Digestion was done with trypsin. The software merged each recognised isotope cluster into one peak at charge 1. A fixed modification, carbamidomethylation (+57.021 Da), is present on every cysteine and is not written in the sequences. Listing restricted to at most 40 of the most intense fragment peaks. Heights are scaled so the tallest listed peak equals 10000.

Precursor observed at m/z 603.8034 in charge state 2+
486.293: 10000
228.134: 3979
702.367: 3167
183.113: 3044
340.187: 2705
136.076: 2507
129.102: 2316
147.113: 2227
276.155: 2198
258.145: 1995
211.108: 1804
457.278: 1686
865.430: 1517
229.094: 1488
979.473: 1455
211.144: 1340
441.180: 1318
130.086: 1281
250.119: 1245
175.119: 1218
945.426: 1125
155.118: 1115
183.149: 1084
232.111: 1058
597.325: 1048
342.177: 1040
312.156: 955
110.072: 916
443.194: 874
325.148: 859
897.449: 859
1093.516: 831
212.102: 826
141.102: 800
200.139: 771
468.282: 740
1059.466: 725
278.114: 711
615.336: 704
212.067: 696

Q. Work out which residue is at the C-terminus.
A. K (lysine).

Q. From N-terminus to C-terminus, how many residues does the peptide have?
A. 10 residues long.

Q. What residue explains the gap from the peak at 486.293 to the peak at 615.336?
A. Taking the difference yields 129.043, in agreement with glutamate (E), residue mass 129.043.

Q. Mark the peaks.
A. 129.10 -> y1-H2O; 130.09 -> y1-NH3; 136.08 -> Imm-Y; 147.11 -> y1; 183.15 -> internal PL-CO; 200.14 -> a2; 211.11 -> b2-NH3; 211.14 -> internal PL; 228.13 -> b2; 229.09 -> internal NN; 250.12 -> internal NY-CO; 258.15 -> y2-H2O; 276.16 -> y2; 278.11 -> internal NY; 325.15 -> b3-NH3; 340.19 -> internal EPL; 342.18 -> b3; 468.28 -> y4-H2O; 486.29 -> y4; 597.33 -> y5-H2O; 615.34 -> y5; 702.37 -> y6; 865.43 -> y7; 979.47 -> y8; 1093.52 -> y9

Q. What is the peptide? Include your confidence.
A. {"INNYSEPLEK": "99%"}

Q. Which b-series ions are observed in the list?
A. b2 and b3.